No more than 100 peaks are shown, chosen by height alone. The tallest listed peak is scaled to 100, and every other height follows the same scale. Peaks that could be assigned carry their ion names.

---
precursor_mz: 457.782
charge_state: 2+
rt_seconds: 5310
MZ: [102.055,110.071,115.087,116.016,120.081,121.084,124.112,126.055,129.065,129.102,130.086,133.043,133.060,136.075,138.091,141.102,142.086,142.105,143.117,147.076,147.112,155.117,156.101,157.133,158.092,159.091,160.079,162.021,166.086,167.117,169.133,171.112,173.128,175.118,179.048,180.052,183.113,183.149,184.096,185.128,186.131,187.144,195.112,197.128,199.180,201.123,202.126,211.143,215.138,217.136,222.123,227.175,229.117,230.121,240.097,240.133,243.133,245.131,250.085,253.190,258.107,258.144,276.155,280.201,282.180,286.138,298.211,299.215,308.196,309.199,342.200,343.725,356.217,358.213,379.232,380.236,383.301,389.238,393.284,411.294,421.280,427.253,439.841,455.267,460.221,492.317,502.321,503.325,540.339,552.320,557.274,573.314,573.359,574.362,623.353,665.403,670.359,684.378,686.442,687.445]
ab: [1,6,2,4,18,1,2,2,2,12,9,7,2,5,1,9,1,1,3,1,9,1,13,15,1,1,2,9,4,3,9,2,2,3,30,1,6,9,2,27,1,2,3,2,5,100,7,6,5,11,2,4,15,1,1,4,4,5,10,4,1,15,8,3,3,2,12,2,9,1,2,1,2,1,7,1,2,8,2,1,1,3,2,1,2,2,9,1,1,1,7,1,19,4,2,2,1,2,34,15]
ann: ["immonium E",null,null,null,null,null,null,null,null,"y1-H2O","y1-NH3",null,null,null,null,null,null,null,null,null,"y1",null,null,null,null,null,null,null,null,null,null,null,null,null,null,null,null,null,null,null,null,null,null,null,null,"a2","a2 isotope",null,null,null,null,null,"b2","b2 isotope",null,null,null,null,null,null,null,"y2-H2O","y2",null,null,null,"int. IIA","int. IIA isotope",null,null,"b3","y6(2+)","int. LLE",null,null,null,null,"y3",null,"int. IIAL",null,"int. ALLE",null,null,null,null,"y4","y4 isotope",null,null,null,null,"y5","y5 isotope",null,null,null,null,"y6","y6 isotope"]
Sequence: DIIALLEK - 0.98
Modified residues: none | Chemical formula: C42H75N9O13 | Source protein: BMA-UNC-33 (bma-unc-33, A0A0H5S9M1) | Protein's organism: Brugia malayi | Neutral mass: 913.549 Da | Residues whose order the peaks leave open: D1-I2

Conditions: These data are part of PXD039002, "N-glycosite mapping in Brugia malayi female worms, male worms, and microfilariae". organism=Brugia malayi. The sample: material: microfilariae; time: microfilariae; treatment: PNGase F deglycosylation in 18O water; extract: total tryptic peptides (no enrichment). Proteolysis was carried out with trypsin. Which instrument and fragmentation? Q Exactive and HCD.